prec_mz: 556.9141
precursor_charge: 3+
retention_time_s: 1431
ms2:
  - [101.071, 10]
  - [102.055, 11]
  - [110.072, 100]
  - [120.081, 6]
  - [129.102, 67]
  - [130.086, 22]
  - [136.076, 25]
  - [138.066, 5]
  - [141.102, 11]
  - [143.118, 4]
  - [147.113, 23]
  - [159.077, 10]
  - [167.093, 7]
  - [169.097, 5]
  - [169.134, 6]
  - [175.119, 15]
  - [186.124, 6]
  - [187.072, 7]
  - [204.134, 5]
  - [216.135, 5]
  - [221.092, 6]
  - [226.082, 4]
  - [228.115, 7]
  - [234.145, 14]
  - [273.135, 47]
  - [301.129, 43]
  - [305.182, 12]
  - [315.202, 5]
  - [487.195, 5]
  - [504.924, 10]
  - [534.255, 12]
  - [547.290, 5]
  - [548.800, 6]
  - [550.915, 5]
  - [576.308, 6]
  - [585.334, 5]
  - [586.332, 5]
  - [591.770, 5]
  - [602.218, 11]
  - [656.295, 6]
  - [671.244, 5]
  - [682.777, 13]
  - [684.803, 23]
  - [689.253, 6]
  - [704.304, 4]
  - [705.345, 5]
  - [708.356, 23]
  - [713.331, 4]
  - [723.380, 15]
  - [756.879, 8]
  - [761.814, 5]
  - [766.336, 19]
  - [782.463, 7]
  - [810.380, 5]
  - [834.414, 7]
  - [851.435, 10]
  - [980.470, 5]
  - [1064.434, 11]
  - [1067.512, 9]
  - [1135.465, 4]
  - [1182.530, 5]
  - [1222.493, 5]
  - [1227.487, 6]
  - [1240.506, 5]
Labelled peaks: {"147.113": "y_1", "234.145": "y_2", "305.182": "y_3", "576.308": "y_5", "723.380": "y_6", "851.435": "y_7", "980.470": "y_8", "1067.512": "y_9", "534.255": "y_9 2+", "1182.530": "y_10", "591.770": "y_10 2+", "656.295": "y_11 2+", "684.803": "y_12 2+", "766.336": "y_13 2+", "301.129": "b_2", "487.195": "b_4", "602.218": "b_5", "689.253": "b_6", "682.777": "b_11 2+", "761.814": "b_13 2+", "129.102": "y_1-H2O", "130.086": "y_1-NH3", "216.135": "y_2-H2O", "834.414": "y_7-NH3", "671.244": "b_6-H2O", "273.135": "a_2", "550.915": "prec-H2O 3+", "159.077": "int. AS", "187.072": "int. GE", "221.092": "int. YG", "101.071": "imm. Q", "102.055": "imm. E", "110.072": "imm. H", "120.081": "imm. F", "136.076": "imm. Y"}
ID: HYGEDSEQFRDASK (0.99)
Molecular formula: C70H101N21O27
Theoretical neutral mass: 1667.7176 Da
Error: +1.7 ppm
Explained intensity: 74%
Bond coverage: 12 of 13
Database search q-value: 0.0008
Order not shown by the fragments: R10-D11

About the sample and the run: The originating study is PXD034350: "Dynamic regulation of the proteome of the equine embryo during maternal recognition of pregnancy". Sample species: Equus caballus. The sample: material: embryo (conceptus). Protease used: trypsin. Fragmentation by HCD; spectra measured on Q Exactive HF.